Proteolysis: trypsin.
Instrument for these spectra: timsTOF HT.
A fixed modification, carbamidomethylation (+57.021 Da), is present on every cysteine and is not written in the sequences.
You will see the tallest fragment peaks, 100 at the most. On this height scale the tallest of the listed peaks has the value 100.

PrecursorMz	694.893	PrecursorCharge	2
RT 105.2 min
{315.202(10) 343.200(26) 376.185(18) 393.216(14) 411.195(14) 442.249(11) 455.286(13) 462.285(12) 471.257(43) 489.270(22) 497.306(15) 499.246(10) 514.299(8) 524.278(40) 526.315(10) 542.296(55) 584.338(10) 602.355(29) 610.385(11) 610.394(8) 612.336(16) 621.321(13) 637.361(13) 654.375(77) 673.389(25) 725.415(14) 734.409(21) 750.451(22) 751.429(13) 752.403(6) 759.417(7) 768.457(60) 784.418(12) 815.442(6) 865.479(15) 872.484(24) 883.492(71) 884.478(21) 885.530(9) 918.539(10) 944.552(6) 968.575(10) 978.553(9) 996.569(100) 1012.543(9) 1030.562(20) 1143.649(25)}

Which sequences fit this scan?
* SAIAQALLDLFLN, confident, 99%

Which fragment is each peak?
996.569 [b10]; 883.492 [b9]; 768.457 [b8]; 542.296 [b6]; 471.257 [b5]; 524.278 [b6-H2O]; 343.200 [b4]; 1143.649 [b11]; 750.451 [b8-H2O]; 489.270 [y4-NH3]; 734.409 [y6]; 376.185 [y3-NH3]; 865.479 [b9-H2O]; 393.216 [y3]; 637.361 [b7-H2O]; 751.429 [b8-NH3]; 455.286 [internal-LLDL]; 621.321 [y5]; 968.575 [a10]; 315.202 [a4]; 918.539 [y8]; 978.553 [b10-H2O]; 514.299 [a6]

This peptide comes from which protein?
Uncharacterized protein (A0A6M4B9K2, Pseudomonas phage), residues 357 to 369.

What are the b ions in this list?
b4, b5, b6, b8, b9, b10 and b11.